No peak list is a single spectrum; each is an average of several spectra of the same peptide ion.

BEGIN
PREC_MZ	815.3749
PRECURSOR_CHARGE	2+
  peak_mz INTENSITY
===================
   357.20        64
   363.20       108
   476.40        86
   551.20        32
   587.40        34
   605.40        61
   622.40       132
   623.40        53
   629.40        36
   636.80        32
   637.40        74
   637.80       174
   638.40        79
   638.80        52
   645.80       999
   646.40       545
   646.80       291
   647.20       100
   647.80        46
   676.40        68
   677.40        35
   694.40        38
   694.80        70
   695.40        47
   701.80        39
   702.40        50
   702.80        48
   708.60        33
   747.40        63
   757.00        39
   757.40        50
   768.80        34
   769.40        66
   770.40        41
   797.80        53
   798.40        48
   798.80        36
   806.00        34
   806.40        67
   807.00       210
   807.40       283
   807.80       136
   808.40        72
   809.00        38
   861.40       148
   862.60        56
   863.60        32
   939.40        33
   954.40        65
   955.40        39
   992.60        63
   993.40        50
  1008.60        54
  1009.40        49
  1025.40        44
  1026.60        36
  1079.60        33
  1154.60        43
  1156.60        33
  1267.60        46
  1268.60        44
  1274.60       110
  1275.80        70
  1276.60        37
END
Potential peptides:
- Q(pyro)DLPNAM(ox)NAAEITDK - very strong
Mods: cyclisation to pyroglutamate on Q1 and oxidation on M7
Order not fixed by the main ion series: Q1-D2, P4-N5, T13-K15
Peaks accounted for: 363.20 (y3+), 476.40 (y4+), 551.20 (b5+), 587.40 (y5-H2O+), 622.40 (b6+), 623.40 (b6+ isotope), 645.80 (y12++), 676.40 (y6+), 677.40 (y6+ isotope), 702.40 (y13++), 747.40 (y7+), 769.40 (b7+), 770.40 (b7+ isotope), 806.40 (precursor-H2O++), 861.40 (y8+), 862.60 (y8+ isotope), 954.40 (b9+), 955.40 (b9+ isotope), 1025.40 (b10+), 1026.60 (b10+ isotope), 1079.60 (y10+), 1154.60 (b11+), 1267.60 (b12+), 1268.60 (b12+ isotope)

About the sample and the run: The sample was sourced from Danio rerio. Precursor fragmentation: CID. Low-resolution MS/MS; allow 0.5 m/z on fragment masses.